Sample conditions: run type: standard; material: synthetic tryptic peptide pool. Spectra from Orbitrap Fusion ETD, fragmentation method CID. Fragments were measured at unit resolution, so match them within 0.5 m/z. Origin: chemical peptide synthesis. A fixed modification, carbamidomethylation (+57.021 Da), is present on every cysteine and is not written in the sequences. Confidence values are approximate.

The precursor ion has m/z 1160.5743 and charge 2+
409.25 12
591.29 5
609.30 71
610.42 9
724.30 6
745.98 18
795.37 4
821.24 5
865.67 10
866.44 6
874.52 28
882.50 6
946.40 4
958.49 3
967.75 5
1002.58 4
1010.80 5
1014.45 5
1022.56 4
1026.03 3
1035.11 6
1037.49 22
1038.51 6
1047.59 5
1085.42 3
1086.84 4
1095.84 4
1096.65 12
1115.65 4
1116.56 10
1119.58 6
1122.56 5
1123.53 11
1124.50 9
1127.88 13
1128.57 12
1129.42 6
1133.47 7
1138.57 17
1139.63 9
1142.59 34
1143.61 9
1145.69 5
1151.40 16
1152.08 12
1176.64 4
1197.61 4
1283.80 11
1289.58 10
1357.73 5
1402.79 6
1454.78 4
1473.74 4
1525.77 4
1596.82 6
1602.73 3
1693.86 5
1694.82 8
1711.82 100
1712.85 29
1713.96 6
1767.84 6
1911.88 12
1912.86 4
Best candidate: VVTSGEQEAILRGNAADAESFR
Probability correct: 90%
Modified residues: none
Calculated monoisotopic mass: 2319.1455 Da
Precursor mass error: -4.9 ppm
Matched intensity: 64%
Bond coverage: 11 of 21
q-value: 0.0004
Order not shown by the fragments: V1-S4, G5-E6, Q7-E8, A9-I10, G13-N14, A18-E19, S20-R22
Assignments: 409.25 -> y(3)+ | 591.29 -> y(5)-H2O+ | 609.30 -> y(5)+ | 610.42 -> y(5)+ isotope | 724.30 -> y(6)+ | 745.98 -> y(14)++ | 795.37 -> y(7)+ | 865.67 -> y(16)-H2O++ | 874.52 -> y(16)++ | 967.75 -> y(18)++ | 1014.45 -> b(10)+ | 1037.49 -> y(10)+ | 1038.51 -> y(10)+ isotope | 1127.88 -> b(11)+ | 1151.40 -> p-H2O++ | 1176.64 -> y(11)-NH3+ | 1283.80 -> b(12)+ | 1289.58 -> y(12)-NH3+ | 1402.79 -> y(13)-NH3+ | 1454.78 -> b(14)+ | 1473.74 -> y(14)-NH3+ | 1525.77 -> b(15)+ | 1596.82 -> b(16)+ | 1602.73 -> y(15)-NH3+ | 1693.86 -> b(17)-H2O+ | 1694.82 -> b(17)-NH3+ | 1711.82 -> b(17)+ | 1712.85 -> b(17)+ isotope | 1911.88 -> b(19)+ | 1912.86 -> b(19)+ isotope